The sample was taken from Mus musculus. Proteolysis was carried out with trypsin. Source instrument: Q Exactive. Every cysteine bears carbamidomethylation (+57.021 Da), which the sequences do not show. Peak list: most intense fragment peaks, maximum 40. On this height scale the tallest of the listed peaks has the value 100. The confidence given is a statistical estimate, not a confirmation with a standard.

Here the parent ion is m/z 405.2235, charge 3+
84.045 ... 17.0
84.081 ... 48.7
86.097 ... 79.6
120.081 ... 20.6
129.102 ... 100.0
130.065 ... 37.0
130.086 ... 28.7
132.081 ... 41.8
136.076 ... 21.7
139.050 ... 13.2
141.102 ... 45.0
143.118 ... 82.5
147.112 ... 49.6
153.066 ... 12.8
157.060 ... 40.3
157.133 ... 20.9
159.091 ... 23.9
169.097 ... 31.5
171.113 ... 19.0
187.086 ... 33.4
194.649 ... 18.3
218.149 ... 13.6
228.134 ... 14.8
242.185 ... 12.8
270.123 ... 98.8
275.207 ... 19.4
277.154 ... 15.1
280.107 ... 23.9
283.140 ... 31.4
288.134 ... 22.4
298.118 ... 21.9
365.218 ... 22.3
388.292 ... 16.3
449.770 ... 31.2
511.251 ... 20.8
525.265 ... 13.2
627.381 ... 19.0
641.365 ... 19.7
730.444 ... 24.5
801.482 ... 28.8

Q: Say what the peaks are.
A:
129.10: y1-H2O+
86.10: Imm-L/I
147.11: y1+
84.08: Imm-K-NH3
283.14: internal PAN
449.77: y8++
801.48: y7+
130.09: y1-NH3+
730.44: y6+
159.09: Imm-W
288.13: a2+
298.12: b2-H2O+
511.25: internal PANLD
275.21: y2+
194.65: y3++
84.05: Imm-E-H2O
388.29: y3+

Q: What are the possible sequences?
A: EWPANLDLKK (very strong, 99%)

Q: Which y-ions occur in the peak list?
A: y1, y2, y3, y6, y7 and y8.